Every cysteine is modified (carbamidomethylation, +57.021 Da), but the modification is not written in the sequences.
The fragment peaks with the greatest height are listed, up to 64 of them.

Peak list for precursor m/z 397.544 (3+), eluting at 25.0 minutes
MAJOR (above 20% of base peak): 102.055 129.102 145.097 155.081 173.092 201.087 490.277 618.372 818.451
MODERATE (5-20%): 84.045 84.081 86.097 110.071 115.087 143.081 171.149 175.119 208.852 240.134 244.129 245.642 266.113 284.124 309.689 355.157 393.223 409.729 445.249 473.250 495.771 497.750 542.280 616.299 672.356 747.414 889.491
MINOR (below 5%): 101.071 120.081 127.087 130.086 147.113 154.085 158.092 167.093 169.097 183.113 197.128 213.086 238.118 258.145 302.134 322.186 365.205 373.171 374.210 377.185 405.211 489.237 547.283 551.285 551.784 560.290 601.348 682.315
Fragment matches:
Imm-E-H2O 84.05
Imm-K-NH3 84.08
Imm-E 102.06
int(AA-CO) 115.09
Imm-F 120.08
int(AA) 143.08
y1-NH3 158.09
int(PA) 169.10
a2 173.09
y1 175.12
b2 201.09
int(EK-H2O) 240.13
int(TAA) 244.13
y4^2 245.64
int(EK) 258.15
b3-H2O 284.12
b3 302.13
y5^2 309.69
y2 322.19
b4-H2O 355.16
y6-H2O^2 365.21
b4 373.17
y6^2 374.21
y3 393.22
y7^2 409.73
y8^2 445.25
y4-NH3 473.25
y4 490.28
y9^2 495.77
y10-H2O^2 551.29
y10-NH3^2 551.78
y10^2 560.29
y5-NH3 601.35
y5 618.37
y6 747.41
y7 818.45
y8 889.49
Best match: AETAAEKPAFR 99%
PTMs: none
Elemental formula: C52H83N15O17
Explained intensity: 69%
Backbone bonds with an ion: 10 of 10
Protein: Abasic site processing protein (RAM_40995, A0A9R0P5G5)
Protein's organism: Amycolatopsis mediterranei

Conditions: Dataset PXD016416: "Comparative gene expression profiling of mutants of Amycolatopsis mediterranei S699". This sample is of Amycolatopsis mediterranei S699 origin. Cleavage enzyme: trypsin. Measured on Q Exactive.